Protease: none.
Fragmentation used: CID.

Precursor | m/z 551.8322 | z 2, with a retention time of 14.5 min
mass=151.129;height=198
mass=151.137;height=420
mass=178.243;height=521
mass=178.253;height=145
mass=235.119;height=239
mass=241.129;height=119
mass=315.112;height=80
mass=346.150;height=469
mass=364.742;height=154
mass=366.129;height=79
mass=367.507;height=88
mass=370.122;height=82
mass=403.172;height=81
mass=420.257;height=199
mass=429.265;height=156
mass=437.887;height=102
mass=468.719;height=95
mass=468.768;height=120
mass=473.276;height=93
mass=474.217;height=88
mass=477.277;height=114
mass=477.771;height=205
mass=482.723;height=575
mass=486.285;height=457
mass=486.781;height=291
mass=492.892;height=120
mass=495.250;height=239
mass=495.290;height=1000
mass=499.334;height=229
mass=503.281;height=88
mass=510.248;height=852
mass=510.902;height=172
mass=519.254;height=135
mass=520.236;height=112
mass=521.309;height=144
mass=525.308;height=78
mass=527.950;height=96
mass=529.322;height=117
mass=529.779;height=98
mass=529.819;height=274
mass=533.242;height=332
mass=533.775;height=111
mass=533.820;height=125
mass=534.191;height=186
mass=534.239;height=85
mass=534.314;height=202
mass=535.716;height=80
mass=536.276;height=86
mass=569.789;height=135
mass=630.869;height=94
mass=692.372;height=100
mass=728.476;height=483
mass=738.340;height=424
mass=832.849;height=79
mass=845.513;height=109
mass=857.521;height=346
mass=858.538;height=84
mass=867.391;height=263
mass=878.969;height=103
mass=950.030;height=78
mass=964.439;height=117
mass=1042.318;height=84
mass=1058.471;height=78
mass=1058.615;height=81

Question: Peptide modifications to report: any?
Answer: No modification to report.

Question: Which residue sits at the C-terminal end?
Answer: Residue: leucine or isoleucine (L/I).

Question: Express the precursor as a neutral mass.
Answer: 1101.650 Da. Working: subtract the proton mass 1.00728 from the m/z, then multiply by 2.

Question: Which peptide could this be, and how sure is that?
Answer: TRLKTKENL - very strong

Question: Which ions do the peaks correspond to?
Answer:
ion	m/z
y4	503.28
y7	845.51
b4	499.33
b6	728.48
b6++	364.74
b7	857.52
b7++	429.27
b8++	486.29
b2-NH3	241.13
b7-H2O++	420.26
b8-H2O++	477.28
b8-NH3++	477.77